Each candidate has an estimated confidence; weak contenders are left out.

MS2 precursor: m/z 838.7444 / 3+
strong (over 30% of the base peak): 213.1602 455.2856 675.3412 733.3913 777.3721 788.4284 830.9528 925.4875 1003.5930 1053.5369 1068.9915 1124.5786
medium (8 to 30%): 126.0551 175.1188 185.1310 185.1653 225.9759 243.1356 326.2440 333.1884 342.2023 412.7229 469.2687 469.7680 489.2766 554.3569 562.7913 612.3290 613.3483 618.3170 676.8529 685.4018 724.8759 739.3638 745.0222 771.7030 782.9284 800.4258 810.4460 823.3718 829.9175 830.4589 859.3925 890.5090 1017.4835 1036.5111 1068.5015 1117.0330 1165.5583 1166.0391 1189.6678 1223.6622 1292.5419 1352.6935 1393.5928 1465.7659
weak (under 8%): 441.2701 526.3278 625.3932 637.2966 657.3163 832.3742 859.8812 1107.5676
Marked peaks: 175.1188 [y1 +R], 333.1884 [y3 +GT], 685.4018 [y7], 800.4258 [y8 +D], 1017.4835 [y10 +GC[Carbamidomethyl]], 1292.5419 [y12 +C[Carbamidomethyl]D], 1393.5928 [y13 +T], 859.3925 [y16²⁺ +PNI], 1068.5015 [y20²⁺], 1117.0330 [y21²⁺ +P], 745.0222 [y21³⁺], 1165.5583 [y22²⁺ +P], 777.3721 [y22³⁺], 185.1310 [b2 +LA]
Matches:
1. LAPPPALHPNITC[Carbamidomethyl]DGC[Carbamidomethyl]DGPVVGTR (highly likely)
Calculated mass: 2513.2155 Da
Precursor mass error: -1.6 ppm
Bonds covered: 11 of 23
Measured neutral mass: 2513.211 Da

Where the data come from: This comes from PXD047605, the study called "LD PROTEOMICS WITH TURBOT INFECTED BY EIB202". The sample is from Scophthalmus maximus. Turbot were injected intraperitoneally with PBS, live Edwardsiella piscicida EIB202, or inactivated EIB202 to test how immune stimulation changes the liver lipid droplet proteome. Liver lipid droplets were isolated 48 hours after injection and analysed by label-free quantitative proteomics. Protease used: trypsin. MS2 spectra: HCD, acquired on Q Exactive HF.